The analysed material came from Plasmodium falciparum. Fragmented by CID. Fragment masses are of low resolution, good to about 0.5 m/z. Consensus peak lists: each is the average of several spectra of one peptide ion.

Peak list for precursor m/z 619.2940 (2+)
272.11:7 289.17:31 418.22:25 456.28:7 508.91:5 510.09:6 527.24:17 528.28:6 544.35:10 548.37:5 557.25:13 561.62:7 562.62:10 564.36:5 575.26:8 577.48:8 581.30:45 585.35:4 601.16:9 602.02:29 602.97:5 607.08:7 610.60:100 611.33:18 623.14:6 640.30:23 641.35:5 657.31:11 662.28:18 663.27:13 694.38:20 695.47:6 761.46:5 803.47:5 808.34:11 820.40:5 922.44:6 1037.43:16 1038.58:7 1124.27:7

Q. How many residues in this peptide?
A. Length: 10 residues.

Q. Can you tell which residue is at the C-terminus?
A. R = arginine.

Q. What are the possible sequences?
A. ISDNNIYENR (0.99)

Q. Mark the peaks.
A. 289.17 = y2, 418.22 = y3, 581.30 = y4, 694.38 = y5, 808.34 = y6, 922.44 = y7, 1037.43 = y8, 562.62 = y9 2+, 544.35 = b5, 657.31 = b6, 820.40 = b7, 272.11 = y2-NH3, 564.36 = y4-NH3, 527.24 = b5-NH3, 640.30 = b6-NH3, 803.47 = b7-NH3, 610.60 = parent-H2O 2+, 528.28 = b5-NH3 13C, 641.35 = b6-NH3 13C, 695.47 = y5 13C, 1038.58 = y8 13C

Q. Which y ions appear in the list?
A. y2, y3, y4, y5, y6, y7, y8 and y9.

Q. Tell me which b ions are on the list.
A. b5, b6 and b7.